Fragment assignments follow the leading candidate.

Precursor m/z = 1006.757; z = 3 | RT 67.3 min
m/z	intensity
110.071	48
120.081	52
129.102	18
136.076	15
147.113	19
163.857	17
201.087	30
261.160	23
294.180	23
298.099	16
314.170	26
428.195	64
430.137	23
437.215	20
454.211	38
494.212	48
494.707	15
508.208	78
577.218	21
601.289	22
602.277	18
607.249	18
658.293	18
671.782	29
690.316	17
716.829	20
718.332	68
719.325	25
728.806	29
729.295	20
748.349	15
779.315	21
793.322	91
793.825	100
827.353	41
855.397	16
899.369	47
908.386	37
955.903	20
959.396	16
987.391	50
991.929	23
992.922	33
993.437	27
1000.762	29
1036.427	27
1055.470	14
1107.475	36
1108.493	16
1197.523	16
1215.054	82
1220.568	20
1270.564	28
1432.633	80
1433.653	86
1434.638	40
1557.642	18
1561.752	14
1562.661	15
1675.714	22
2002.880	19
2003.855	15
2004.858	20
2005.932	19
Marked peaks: no assignments
ID: unidentified
Neutral mass: 3017.249 Da

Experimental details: Sample source (organism): Homo sapiens. The study asks how the deubiquitinase JOSD2 promotes non-small cell lung cancer growth, and it identifies LKB1 as a substrate whose kinase activity JOSD2 suppresses. The sample: material: cell lysate affinity pull-down. Enzyme: trypsin. Fragmentation: HCD; instrument: Q Exactive Plus.